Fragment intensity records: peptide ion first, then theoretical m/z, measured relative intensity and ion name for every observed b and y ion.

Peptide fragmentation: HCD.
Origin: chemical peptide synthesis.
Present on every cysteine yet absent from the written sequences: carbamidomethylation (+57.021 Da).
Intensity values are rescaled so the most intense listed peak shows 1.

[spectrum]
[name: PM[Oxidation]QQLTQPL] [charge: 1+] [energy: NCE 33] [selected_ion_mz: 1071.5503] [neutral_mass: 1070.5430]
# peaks
229.155[0.123] <y2>
245.095[0.606] <b2>
373.154[0.707] <b3>
501.213[1.000] <b4>
614.297[0.412] <b5>
715.344[0.123] <b6>
843.403[0.281] <b7>

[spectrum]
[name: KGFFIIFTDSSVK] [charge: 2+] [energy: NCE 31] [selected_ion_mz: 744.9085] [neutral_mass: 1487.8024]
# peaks
147.113[0.408] <y1>
186.124[0.130] <b2>
246.181[0.177] <y2>
333.192[0.228] <b3>
420.245[0.571] <y4>
427.252[0.028] <b7(2+)>
480.261[0.348] <b4>
535.272[0.132] <y5>
578.805[0.027] <b10(2+)>
593.345[0.537] <b5>
636.320[0.289] <y6>
706.429[0.432] <b6>
783.388[0.814] <y7>
853.497[0.182] <b7>
896.472[1.000] <y8>
954.545[0.070] <b8>
1009.556[0.606] <y9>
1069.572[0.246] <b9>
1156.604[0.455] <b10>
1156.625[0.455] <y10>
1243.636[0.141] <b11>
1303.693[0.194] <y11>
1342.704[0.111] <b12>
1360.715[0.482] <y12>

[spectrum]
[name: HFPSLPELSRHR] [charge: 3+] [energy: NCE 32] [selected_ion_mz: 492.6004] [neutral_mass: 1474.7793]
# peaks
175.119[0.224] <y1>
285.135[0.337] <b2>
334.701[0.023] <y5(2+)>
447.749[0.080] <y7(2+)>
547.807[0.050] <y9(2+)>
596.333[1.000] <y10(2+)>
668.395[0.069] <y5>
669.867[0.192] <y11(2+)>
894.490[0.037] <y7>

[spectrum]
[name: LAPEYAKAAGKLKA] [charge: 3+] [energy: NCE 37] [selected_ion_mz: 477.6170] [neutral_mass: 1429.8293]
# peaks
185.128[0.616] <b2>
218.150[1.000] <y2>
258.679[0.028] <y5(2+)>
294.197[0.068] <y6(2+)>
329.716[0.074] <y7(2+)>
331.234[0.201] <y3>
393.763[0.154] <y8(2+)>
429.282[0.092] <y9(2+)>
459.329[0.047] <y4>
510.814[0.270] <y10(2+)>
516.350[0.285] <y5>
575.335[0.303] <y11(2+)>
587.388[0.443] <y6>
623.861[0.387] <y12(2+)>
658.425[0.421] <y7>
786.520[0.295] <y8>
857.557[0.189] <y9>
915.493[0.035] <b9>
1020.620[0.233] <y10>
1149.663[0.057] <y11>

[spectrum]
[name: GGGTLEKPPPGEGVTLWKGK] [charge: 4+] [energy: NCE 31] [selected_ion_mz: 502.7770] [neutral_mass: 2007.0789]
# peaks
115.050[0.229] <b2>
147.113[0.284] <y1>
172.072[0.154] <b3>
204.134[0.250] <y2>
259.658[0.062] <y4(2+)>
273.119[0.233] <b4>
316.200[0.069] <y5(2+)>
332.229[0.167] <y3>
366.724[0.207] <y6(2+)>
370.701[0.056] <b8(2+)>
386.203[0.071] <b5>
419.227[0.111] <b9(2+)>
423.571[0.120] <y12(3+)>
444.769[0.158] <y8(2+)>
455.922[0.283] <y13(3+)>
498.621[0.088] <y14(3+)>
509.290[0.081] <y9(2+)>
515.246[0.101] <b6>
518.309[0.618] <y4>
537.801[0.267] <y10(2+)>
541.635[0.056] <y15(3+)>
579.330[0.248] <y16(3+)>
586.327[1.000] <y11(2+)>
613.012[0.082] <y17(3+)>
631.393[0.310] <y5>
632.019[0.088] <y18(3+)>
634.854[0.639] <y12(2+)>
643.341[0.159] <b7>
683.380[0.908] <y13(2+)>
732.440[0.549] <y6>
740.394[0.084] <b8>
747.427[0.118] <y14(2+)>
811.949[0.067] <y15(2+)>
888.530[0.125] <y8>
1074.594[0.104] <y10>

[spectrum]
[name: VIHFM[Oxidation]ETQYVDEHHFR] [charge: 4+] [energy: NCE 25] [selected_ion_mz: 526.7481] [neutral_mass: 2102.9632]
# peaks
175.119[0.019] <y1>
213.160[0.055] <b2>
230.127[0.014] <y3(2+)>
298.656[0.044] <y4(2+)>
313.819[0.005] <y7(3+)>
322.187[0.038] <y2>
322.665[0.026] <b5(2+)>
350.219[0.045] <b3>
363.178[0.136] <y5(2+)>
368.174[0.054] <y8(3+)>
387.186[0.081] <b6(2+)>
410.860[0.021] <y9(3+)>
420.691[0.138] <y6(2+)>
437.710[0.189] <b7(2+)>
444.542[0.037] <y10(3+)>
459.246[0.066] <y3>
470.225[0.313] <y7(2+)>
497.287[0.019] <b4>
501.739[0.069] <b8(2+)>
536.568[0.003] <y12(3+)>
551.757[1.000] <y8(2+)>
583.271[0.017] <b9(2+)>
585.591[0.020] <y13(3+)>
596.305[0.035] <y4>
615.786[0.373] <y9(2+)>
631.278[0.096] <y14(3+)>
632.805[0.003] <b10(2+)>
644.323[0.061] <b5>
666.310[0.088] <y10(2+)>
668.972[0.076] <y15(3+)>
690.319[0.003] <b11(2+)>
725.348[0.023] <y5>
730.831[0.021] <y11(2+)>
773.365[0.108] <b6>
804.349[0.003] <y12(2+)>
840.375[0.052] <y6>
874.413[0.062] <b7>
877.883[0.006] <y13(2+)>
939.443[0.019] <y7>
1002.471[0.046] <b8>
1102.506[0.005] <y8>
1165.535[0.007] <b9>

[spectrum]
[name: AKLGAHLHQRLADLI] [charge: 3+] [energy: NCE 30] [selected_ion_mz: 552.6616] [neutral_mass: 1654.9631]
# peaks
132.102[0.226] <y1>
200.139[0.192] <b2>
245.186[0.037] <y2>
313.223[0.074] <b3>
483.280[0.036] <y8(2+)>
608.352[0.076] <y10(2+)>
643.870[0.042] <y11(2+)>
672.381[0.345] <y12(2+)>
700.435[0.050] <y6>
706.399[0.322] <b13(2+)>
728.923[1.000] <y13(2+)>
762.942[0.306] <b14(2+)>
828.484[0.059] <b8>
828.494[0.059] <y7>
965.553[0.093] <y8>
1078.637[0.047] <y9>

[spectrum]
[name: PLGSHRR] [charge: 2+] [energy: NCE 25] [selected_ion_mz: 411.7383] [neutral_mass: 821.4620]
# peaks
175.119[1.000] <y1>
211.144[0.319] <b2>
268.166[0.068] <b3>
306.670[0.321] <y5(2+)>
363.212[0.469] <y6(2+)>
468.279[0.048] <y3>
612.332[0.524] <y5>
648.358[0.713] <b6>
725.417[0.076] <y6>

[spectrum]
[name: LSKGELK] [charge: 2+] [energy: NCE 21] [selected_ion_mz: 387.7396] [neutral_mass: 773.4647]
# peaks
147.113[0.593] <y1>
201.123[0.358] <b2>
260.197[0.765] <y2>
287.682[0.234] <y5(2+)>
331.198[0.422] <y6(2+)>
446.261[0.349] <y4>
515.282[0.596] <b5>
574.356[0.726] <y5>
628.366[0.102] <b6>
661.388[1.000] <y6>

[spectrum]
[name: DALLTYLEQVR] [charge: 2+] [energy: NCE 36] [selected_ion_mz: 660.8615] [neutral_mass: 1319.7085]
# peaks
175.119[0.157] <y1>
187.071[0.464] <b2>
274.187[0.047] <y2>
300.155[0.482] <b3>
402.246[0.143] <y3>
413.239[0.028] <b4>
514.287[0.029] <b5>
531.289[0.210] <y4>
644.373[0.321] <y5>
807.436[0.495] <y6>
908.484[1.000] <y7>
919.477[0.013] <b8>
1021.568[0.437] <y8>
1134.652[0.045] <y9>